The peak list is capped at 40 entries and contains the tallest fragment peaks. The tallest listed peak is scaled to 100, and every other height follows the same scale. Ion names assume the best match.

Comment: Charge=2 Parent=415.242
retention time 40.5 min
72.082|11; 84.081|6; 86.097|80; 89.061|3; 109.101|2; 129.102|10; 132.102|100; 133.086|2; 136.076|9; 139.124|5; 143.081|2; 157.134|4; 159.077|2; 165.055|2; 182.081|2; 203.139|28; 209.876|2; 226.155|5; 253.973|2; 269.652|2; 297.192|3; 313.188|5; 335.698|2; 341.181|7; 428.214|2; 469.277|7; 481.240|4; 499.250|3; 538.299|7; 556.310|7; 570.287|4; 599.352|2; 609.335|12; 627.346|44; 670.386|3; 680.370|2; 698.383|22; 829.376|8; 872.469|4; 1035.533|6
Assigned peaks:
132.102	y1
203.139	y2
226.155	b2
313.188	b3
469.277	b5
556.310	b6
627.346	b7
698.383	b8
538.299	b6-H2O
269.652	b6-H2O^2+
609.335	b7-H2O
680.370	b8-H2O
341.181	b8-NH3^2+
599.352	a7
670.386	a8
143.081	int. AA
159.077	int. SA
428.214	int. PSGVS
499.250	int. PSGVSA
72.082	V immonium
84.081	K-NH3 immonium
86.097	L/I immonium
Best hit: KPSGVSAAL
Match confidence: confident
Other candidates: n/a
Calculated mass: 828.4705 Da; Share of listed intensity explained: 83%; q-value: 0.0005; From protein: Ribosomal RNA-processing protein 7 homolog A (RRP7A, Q9Y3A4); Protein positions: 125-133; Taxon: Homo sapiens; Measured neutral mass: 828.469 Da; Stretches of unproven order: K1-P2, G4-V5

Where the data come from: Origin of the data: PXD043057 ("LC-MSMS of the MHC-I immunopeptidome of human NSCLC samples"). The analysed material came from Homo sapiens. Experimental condition: material: lung tumor tissue; clinical group: non-small cell lung carcinoma; extract: MHC class I immunoprecipitation (W6/32), eluted peptides. Undigested sample; no protease applied. The measurements were made on orbitrap.